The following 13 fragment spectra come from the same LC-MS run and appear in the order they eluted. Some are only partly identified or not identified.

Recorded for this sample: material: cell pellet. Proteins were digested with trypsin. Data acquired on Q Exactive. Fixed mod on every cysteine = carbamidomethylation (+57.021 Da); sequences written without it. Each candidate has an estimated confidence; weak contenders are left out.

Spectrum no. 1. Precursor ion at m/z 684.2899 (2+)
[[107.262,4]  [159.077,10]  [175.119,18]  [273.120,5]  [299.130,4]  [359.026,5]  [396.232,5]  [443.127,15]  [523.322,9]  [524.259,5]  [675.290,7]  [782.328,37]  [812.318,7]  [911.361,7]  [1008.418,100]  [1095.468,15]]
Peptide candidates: {"TGNSPETCSVCR": "near certain, 99%"}
Modifications: only the fixed ones; Residues whose order the peaks leave open: T1-G2, T7-C11
Annotated peaks:
175.119 → y1
782.328 → y6
911.361 → y7
1008.418 → y8
1095.468 → y9
159.077 → b2
273.120 → b3
675.290 → parent-H2O²⁺

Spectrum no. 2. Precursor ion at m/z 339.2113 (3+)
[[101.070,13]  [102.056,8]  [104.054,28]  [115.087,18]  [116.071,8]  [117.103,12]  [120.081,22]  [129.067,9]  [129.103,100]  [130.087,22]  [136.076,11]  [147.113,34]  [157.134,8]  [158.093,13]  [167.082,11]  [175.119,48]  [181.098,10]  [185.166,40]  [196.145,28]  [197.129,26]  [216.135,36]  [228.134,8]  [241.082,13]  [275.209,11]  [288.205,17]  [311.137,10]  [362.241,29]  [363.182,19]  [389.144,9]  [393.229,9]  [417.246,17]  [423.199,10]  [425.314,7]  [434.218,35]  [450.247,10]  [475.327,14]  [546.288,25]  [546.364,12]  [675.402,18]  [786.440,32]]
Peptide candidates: {"LVQEALSKK": "near certain, 99%"}
Modifications: none; Source protein: Proline--tRNA ligase (proS, A0A0B7H3D2); Residues whose order the peaks leave open: L1-Q3
Annotated peaks:
147.113 → y1
275.209 → y2
362.241 → y3
475.327 → y4
546.364 → y5
675.402 → y6
129.103 → y1-H2O
130.087 → y1-NH3
786.440 → y7-NH3
393.229 → y7-H2O²⁺
185.166 → a2
101.070 → imm. Q
102.056 → imm. E

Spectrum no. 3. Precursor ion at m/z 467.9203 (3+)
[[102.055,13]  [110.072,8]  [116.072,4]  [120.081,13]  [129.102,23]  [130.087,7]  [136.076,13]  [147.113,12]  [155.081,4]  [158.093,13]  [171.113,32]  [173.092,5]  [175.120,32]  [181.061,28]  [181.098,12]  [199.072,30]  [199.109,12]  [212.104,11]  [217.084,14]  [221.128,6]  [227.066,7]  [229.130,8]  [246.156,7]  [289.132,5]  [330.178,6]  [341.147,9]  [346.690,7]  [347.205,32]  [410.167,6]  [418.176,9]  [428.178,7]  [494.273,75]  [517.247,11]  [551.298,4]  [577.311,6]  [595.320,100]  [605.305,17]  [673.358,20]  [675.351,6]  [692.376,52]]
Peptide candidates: {"CKEVIVPNESVK": "very likely, 90%"}
Modifications: only the fixed ones; Residues whose order the peaks leave open: C1-K2, I5-V6, P7-V11
Annotated peaks:
147.113 → y1
673.358 → y6
289.132 → b2
418.176 → b3
517.247 → b4
129.102 → y1-H2O
130.087 → y1-NH3
102.055 → imm. E
Looks chimeric with: EDPTFTAR/2 at m/z 468.73, with y1 175.120, y2 246.156, y3 347.205, y4 494.273, y5 595.320, y6 692.376

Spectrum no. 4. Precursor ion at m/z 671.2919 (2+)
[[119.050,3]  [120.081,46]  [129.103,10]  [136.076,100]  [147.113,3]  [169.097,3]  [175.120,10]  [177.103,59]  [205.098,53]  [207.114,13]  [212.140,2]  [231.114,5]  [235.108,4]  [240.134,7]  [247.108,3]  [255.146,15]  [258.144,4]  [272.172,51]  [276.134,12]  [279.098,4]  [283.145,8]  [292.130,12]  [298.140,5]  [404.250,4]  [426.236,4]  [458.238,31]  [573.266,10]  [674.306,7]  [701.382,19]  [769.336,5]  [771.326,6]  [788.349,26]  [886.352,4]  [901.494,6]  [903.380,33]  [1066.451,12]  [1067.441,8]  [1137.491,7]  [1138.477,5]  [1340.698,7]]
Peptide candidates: {"GFAYDNTDGEPR": "near certain, 99%"}
Modifications: none; Residues whose order the peaks leave open: G1-F2, G9-E10
Annotated peaks:
175.120 → y1
272.172 → y2
458.238 → y4
573.266 → y5
674.306 → y6
788.349 → y7
903.380 → y8
1066.451 → y9
1137.491 → y10
205.098 → b2
276.134 → b3
255.146 → y2-NH3
771.326 → y7-NH3
886.352 → y8-NH3
177.103 → a2
207.114 → int AY-CO
235.108 → int AY
279.098 → int YD
120.081 → imm. F
136.076 → imm. Y

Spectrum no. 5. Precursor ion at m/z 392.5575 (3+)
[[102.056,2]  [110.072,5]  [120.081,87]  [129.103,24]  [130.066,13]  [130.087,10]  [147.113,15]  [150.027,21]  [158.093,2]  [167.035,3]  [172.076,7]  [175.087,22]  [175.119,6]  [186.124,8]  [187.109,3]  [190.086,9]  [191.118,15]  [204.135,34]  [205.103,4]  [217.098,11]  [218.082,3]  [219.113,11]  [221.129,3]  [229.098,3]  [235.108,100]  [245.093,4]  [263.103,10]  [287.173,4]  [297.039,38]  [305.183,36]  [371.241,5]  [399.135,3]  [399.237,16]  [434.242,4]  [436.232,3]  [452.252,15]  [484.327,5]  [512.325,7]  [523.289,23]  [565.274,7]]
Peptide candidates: {"RIELVENFR": "toss-up, 50%", "RIEIVENFR": "toss-up, 50%"}
Annotated peaks under the best match:
175.119 → y1
436.232 → y3
565.274 → y4
399.237 → b3
512.325 → b4
158.093 → y1-NH3
191.118 → b3-H2O²⁺
371.241 → a3
484.327 → a4
102.056 → imm. E
120.081 → imm. F

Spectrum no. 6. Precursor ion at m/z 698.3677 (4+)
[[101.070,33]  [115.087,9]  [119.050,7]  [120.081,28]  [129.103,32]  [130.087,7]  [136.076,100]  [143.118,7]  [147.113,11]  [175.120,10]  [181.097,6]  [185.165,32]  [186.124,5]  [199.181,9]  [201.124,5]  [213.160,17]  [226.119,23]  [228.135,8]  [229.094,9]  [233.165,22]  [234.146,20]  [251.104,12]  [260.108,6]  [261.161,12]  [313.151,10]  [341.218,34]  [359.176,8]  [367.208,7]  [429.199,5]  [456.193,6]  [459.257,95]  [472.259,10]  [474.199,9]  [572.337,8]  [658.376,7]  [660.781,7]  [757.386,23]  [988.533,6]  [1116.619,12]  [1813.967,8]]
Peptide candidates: {"LVQMVDYQGGNVEQIKDTSLLPQSK": "very likely, 90%"}
Modifications: none; Source protein: thymidine phosphorylase (FUT82_12420, A0AAE6IV10); Residues whose order the peaks leave open: L1-V2, V5-Q8, G9-I15, D17-L20, P22-Q23
Annotated peaks:
147.113 → y1
234.146 → y2
459.257 → y4
572.337 → y5
988.533 → y9
1116.619 → y10
1813.967 → y17
213.160 → b2
341.218 → b3
472.259 → b4
129.103 → y1-H2O
130.087 → y1-NH3
185.165 → a2
201.124 → int SL
226.119 → int PQ
228.135 → int VQ
229.094 → int GGN
260.108 → int QM
313.151 → int PQS
359.176 → int VQM
474.199 → int QMVD
101.070 → imm. Q
136.076 → imm. Y

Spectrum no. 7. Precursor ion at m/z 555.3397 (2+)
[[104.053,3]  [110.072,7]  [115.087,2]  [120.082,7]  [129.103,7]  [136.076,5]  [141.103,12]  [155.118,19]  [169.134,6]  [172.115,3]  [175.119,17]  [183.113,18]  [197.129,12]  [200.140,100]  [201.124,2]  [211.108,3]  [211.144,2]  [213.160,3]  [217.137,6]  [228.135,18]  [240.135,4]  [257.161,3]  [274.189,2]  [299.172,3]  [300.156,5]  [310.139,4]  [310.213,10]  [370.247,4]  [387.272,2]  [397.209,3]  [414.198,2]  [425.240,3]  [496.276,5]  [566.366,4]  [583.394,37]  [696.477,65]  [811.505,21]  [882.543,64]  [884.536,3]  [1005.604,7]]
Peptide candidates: {"NIADLPVIVR": "near certain, 99%"}
Modifications: none; Source protein: Dihydroxyacetone kinase subunit DhaK (dhaK, A0A0B7H1D8); Residues whose order the peaks leave open: N1-I2, P6-V7
Annotated peaks:
175.119 → y1
274.189 → y2
387.272 → y3
583.394 → y5
696.477 → y6
811.505 → y7
882.543 → y8
228.135 → b2
299.172 → b3
414.198 → b4
257.161 → y2-NH3
370.247 → y3-NH3
566.366 → y5-NH3
211.108 → b2-NH3
200.140 → a2
169.134 → int PV-CO
197.129 → int PV
211.144 → int LP
213.160 → int VI
300.156 → int IAD
310.213 → int LPV
397.209 → int ADLP
425.240 → int DLPV

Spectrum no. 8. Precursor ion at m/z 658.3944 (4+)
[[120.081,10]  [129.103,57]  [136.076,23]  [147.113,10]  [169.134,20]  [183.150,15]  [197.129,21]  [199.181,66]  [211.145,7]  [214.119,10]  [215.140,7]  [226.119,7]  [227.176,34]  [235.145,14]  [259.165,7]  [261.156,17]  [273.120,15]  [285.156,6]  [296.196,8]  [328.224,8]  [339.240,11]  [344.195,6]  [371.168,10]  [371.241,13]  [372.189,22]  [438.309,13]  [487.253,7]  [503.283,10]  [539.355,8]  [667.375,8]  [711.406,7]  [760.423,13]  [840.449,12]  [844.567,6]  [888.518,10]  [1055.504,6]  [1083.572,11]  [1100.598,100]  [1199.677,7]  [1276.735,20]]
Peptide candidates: {"LLTPLKVPVVSANVVPDKGSILENK": "very likely, 90%"}
Modifications: none; Source protein: NAD nucleotidase (nadN, A0AAE6ISJ6); Residues whose order the peaks leave open: P4-V14, P16-D17, G19-I21, L22-E23
Annotated peaks:
147.113 → y1
261.156 → y2
503.283 → y4
760.423 → y7
888.518 → y8
1100.598 → y10
1199.677 → y11
227.176 → b2
328.224 → b3
129.103 → y1-H2O
372.189 → y3-H2O
1083.572 → y10-NH3
844.567 → b8-H2O
199.181 → a2
169.134 → int VP-CO
183.150 → int PL-CO
197.129 → int VP
211.145 → int PL
214.119 → int NV
215.140 → int LT
273.120 → int SAN
285.156 → int ANV
296.196 → int VPV
339.240 → int PLK
438.309 → int PLKV

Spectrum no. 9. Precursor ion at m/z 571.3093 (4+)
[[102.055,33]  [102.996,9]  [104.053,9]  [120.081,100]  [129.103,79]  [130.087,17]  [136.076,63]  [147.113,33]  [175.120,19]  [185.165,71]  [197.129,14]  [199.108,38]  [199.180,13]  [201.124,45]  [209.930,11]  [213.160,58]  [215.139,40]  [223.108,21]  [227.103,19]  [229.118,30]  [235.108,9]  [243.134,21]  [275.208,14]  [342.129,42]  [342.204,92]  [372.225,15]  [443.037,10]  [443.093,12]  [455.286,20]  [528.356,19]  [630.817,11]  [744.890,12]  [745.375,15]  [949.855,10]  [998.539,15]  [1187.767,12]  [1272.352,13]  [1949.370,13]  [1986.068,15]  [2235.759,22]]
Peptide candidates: {"LVELIPEDIDFFYREQKK": "very likely, 90%"}
Modifications: none; Source protein: Transcription elongation factor GreA (greA, A0A0B7GV08); Residues whose order the peaks leave open: L1-V2, I5-E7, D8-I9, D10-F11, F12-Q16
Annotated peaks:
147.113 → y1
275.208 → y2
998.539 → y7
630.817 → y9²⁺
744.890 → y11²⁺
213.160 → b2
342.204 → b3
455.286 → b4
129.103 → y1-H2O
130.087 → y1-NH3
185.165 → a2
199.108 → int PE-CO
201.124 → int VE-CO
215.139 → int EL-CO
227.103 → int PE
229.118 → int VE
243.134 → int EL
342.129 → int PED
102.055 → imm. E
120.081 → imm. F
136.076 → imm. Y

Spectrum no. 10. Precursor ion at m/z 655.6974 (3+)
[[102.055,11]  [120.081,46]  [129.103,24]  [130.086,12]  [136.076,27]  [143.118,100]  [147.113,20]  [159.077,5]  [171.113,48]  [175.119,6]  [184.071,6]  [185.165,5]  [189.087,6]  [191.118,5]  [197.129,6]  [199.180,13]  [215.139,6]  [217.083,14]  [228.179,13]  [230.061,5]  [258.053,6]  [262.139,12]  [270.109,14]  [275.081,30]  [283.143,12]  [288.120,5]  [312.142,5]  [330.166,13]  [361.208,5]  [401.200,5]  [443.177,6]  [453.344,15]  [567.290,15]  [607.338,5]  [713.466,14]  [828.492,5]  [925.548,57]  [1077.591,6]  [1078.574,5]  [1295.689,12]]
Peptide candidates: {"GLASELVAFGADKVFVVDK": "very likely, 90%"}
Modifications: none; Source protein: Electron transfer flavoprotein subunit alpha (etfA, A0A0B7GWC8); Residues whose order the peaks leave open: G1-L2, A3-V7, A8-F9, G10-V14, F15-V16
Annotated peaks:
147.113 → y1
262.139 → y2
361.208 → y3
607.338 → y5
1077.591 → y10
1295.689 → y12
171.113 → b2
129.103 → y1-H2O
130.086 → y1-NH3
143.118 → a2
159.077 → int AS
189.087 → int SE-CO
217.083 → int SE
270.109 → int ASE-H2O
288.120 → int ASE
330.166 → int SEL
401.200 → int LASE
102.055 → imm. E
120.081 → imm. F

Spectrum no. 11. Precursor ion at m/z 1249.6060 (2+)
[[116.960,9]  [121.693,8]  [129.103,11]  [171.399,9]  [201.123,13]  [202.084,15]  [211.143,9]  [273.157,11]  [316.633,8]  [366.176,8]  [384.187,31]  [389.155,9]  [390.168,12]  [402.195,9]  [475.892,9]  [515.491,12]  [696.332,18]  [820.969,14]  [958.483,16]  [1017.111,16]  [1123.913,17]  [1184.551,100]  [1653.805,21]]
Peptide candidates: {"SGGVTVTGGEPLMQPEYVCELFK": "very likely, 90%"}
Modifications: only the fixed ones; Source protein: Pyruvate formate-lyase-activating enzyme (pflA, A0A0B7GWK3); Residues whose order the peaks leave open: S1-G3, V4-T5, V6-E10, P11-Q14, P15-E16, Y17-V18, C19-K23
Annotated peaks:
696.332 → y5
958.483 → y7
1184.551 → y9
1653.805 → y13
202.084 → b3
402.195 → b5
129.103 → y1-H2O
384.187 → b5-H2O
201.123 → int VT
211.143 → int PL

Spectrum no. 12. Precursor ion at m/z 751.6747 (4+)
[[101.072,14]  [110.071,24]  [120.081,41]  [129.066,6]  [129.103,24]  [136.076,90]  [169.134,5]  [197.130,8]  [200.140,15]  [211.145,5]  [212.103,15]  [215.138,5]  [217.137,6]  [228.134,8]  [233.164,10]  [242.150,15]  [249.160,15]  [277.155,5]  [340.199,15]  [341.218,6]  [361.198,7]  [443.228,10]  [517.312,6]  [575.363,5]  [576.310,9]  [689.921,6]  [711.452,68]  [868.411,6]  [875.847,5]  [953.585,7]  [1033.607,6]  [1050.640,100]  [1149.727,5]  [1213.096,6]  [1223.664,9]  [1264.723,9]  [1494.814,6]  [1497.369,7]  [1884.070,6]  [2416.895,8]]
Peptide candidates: {"GALYEPLHLDILGAYIDVPNKPIIVGGR": "very likely, 90%"}
Modifications: none; Source protein: Pyruvate:ferredoxin (Flavodoxin) oxidoreductase (nifJ, A0AAE6IUL6); Residues whose order the peaks leave open: G1-A2, Y4-I16, N20-K21, P22-R28
Annotated peaks:
711.452 → y7
953.585 → y9
1050.640 → y10
1149.727 → y11
575.363 → y11²⁺
1264.723 → y12
129.066 → b2
242.150 → b3
1033.607 → y10-NH3
517.312 → y10-NH3²⁺
101.072 → a2
169.134 → int VP-CO
197.130 → int VP
211.145 → int PL
212.103 → int PN
249.160 → int LY-CO
277.155 → int LY
340.199 → int PNK
576.310 → int PLHLD
110.071 → imm. H
136.076 → imm. Y

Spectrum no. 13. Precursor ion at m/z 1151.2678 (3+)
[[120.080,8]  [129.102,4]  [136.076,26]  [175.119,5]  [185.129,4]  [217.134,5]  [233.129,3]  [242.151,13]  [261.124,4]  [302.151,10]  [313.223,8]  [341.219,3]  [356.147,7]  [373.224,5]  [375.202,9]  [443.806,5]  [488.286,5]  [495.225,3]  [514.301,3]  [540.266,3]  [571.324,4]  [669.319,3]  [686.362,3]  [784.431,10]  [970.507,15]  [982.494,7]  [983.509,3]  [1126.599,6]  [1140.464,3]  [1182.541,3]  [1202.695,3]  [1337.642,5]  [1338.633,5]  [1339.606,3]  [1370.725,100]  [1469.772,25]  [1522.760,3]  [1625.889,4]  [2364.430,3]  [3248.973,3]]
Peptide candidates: {"AIGVFPYYAPEEIAYAAGVVPFGVWGGVGPIER": "very likely, 90%"}
Modifications: none; Source protein: (R)-2-hydroxyglutaryl-CoA dehydratase subunit beta (hgdB, A0A0B7GRP3); Residues whose order the peaks leave open: A1-I2, P6-A9, P10-E12, I13-A17, G18-V19, P21-F22, G23-V24, G26-V28, P30-E32
Annotated peaks:
175.119 → y1
514.301 → y4
571.324 → y5
784.431 → y8
970.507 → y9
1126.599 → y11
1370.725 → y13
1469.772 → y14
1625.889 → y16
185.129 → b2
242.151 → b3
341.219 → b4
488.286 → b5
982.494 → b9
1337.642 → b12
313.223 → a4
233.129 → int PY-CO
261.124 → int PY
302.151 → int PFG
356.147 → int PEE
495.225 → int PYYA
540.266 → int PEEIA
120.080 → imm. F
136.076 → imm. Y